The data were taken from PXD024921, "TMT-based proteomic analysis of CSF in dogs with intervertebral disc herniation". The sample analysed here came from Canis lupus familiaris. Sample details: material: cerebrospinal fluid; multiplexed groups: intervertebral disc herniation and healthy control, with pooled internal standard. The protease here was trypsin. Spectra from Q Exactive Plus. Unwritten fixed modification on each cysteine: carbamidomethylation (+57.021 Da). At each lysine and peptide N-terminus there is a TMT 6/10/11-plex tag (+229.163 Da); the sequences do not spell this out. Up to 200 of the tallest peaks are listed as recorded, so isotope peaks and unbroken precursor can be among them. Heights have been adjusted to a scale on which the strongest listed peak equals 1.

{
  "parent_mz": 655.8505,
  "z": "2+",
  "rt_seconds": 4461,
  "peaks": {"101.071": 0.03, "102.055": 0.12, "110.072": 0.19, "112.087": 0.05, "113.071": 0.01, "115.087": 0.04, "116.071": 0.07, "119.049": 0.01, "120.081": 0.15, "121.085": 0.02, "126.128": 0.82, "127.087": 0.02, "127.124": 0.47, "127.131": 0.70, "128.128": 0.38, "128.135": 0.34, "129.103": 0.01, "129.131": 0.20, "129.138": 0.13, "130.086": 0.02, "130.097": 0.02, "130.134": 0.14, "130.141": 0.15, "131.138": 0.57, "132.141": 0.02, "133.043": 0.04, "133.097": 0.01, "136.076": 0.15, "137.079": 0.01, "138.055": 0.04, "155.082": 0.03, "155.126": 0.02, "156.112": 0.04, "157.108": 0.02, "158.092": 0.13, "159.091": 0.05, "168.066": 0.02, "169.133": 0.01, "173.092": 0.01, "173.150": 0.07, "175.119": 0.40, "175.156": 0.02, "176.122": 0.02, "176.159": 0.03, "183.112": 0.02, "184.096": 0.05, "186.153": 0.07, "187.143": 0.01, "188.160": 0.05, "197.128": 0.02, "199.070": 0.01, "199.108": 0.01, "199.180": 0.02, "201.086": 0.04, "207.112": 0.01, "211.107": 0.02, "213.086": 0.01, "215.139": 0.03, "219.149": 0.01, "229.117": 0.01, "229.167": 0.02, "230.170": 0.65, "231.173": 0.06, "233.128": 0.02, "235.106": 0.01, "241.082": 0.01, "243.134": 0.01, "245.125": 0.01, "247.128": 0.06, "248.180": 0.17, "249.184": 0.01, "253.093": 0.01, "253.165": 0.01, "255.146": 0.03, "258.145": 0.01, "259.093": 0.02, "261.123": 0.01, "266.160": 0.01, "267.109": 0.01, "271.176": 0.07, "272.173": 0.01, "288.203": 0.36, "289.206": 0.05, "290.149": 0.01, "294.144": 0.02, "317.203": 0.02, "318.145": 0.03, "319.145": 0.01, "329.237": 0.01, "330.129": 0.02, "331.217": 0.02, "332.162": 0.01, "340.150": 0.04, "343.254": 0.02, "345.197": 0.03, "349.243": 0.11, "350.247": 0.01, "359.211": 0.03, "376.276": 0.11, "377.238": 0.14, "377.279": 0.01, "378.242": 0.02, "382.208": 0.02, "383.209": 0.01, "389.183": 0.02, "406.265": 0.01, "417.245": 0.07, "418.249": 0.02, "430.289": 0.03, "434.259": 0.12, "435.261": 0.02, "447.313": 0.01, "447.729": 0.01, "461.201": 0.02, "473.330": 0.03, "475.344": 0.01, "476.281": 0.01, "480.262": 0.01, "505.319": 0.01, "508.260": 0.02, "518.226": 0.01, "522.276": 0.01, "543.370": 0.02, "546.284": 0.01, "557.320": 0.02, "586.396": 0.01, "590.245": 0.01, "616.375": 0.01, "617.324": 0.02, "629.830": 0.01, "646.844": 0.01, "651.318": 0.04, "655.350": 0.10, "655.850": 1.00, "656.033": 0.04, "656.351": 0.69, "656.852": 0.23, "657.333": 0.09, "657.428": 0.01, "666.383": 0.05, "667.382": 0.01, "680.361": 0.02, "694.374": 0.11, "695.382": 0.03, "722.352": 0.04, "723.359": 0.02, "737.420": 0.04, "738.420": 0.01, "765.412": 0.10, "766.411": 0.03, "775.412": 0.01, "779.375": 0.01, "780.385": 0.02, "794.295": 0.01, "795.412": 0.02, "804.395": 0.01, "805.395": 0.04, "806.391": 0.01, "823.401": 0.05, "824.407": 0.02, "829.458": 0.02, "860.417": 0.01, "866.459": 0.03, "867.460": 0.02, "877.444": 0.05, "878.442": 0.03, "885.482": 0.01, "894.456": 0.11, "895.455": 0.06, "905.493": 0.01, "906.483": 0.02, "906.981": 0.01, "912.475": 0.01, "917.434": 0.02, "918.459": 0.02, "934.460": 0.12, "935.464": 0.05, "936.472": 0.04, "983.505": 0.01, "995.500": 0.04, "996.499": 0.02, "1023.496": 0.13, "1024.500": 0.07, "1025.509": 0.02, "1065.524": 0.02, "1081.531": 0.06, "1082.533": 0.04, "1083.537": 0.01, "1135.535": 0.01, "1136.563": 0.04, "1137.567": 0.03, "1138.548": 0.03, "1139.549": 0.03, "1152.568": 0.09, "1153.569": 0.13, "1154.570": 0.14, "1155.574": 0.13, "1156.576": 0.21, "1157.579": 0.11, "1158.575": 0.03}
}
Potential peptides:
1) FGPYAEELR (prob. 0.99)
Backbone bonds with an ion: 8 of 8; From protein: Apolipoprotein A-IV (APOA4, A0A8P0SHW2); Protein's organism: Canis lupus; Measured neutral mass: 1309.686 Da
Peak assignments: 102.055 immonium E, 112.087 immonium R-NH3, 120.081 immonium F, 121.085 immonium F 13C, 126.128 reporter, 127.124 reporter, 127.131 reporter, 128.128 reporter, 128.135 reporter, 129.131 reporter, 129.138 reporter, 130.134 reporter, 130.141 reporter, 131.138 reporter, 132.141 reporter 13C, 136.076 immonium Y, 137.079 immonium Y 13C, 157.108 y1-H2O, 158.092 y1-NH3, 175.119 y1, 176.122 y1 13C, 230.170 whole tag, 231.173 whole tag 13C, 271.176 y2-NH3, 288.203 y2, 289.206 y2 13C, 318.145 int(GPY), 330.129 int(AEE), 332.162 int(PYA), 349.243 a1, 350.247 a1 13C, 377.238 b1, 378.242 b1 13C, 389.183 int(GPYA), 406.265 a2, 417.245 y3, 418.249 y3 13C, 434.259 b2, 435.261 b2 13C, 461.201 int(PYAE), 546.284 y4, 590.245 int(PYAEE), 617.324 y5, 646.844 prec-H2O(2+), 655.850 prec(2+), 656.351 prec(2+) 13C, 656.852 prec(2+) 13C2, 666.383 a4, 667.382 a4 13C, 694.374 b4, 695.382 b4 13C, 737.420 a5, 738.420 a5 13C, 765.412 b5, 766.411 b5 13C, 780.385 y6, 860.417 y7-NH3, 866.459 a6, 867.460 a6 13C, 877.444 y7, 878.442 y7 13C, 894.456 b6, 895.455 b6 13C, 917.434 y8-NH3, 934.460 y8, 935.464 y8 13C, 936.472 y8 13C2, 995.500 a7, 996.499 a7 13C, 1023.496 b7, 1024.500 b7 13C, 1025.509 b7 13C2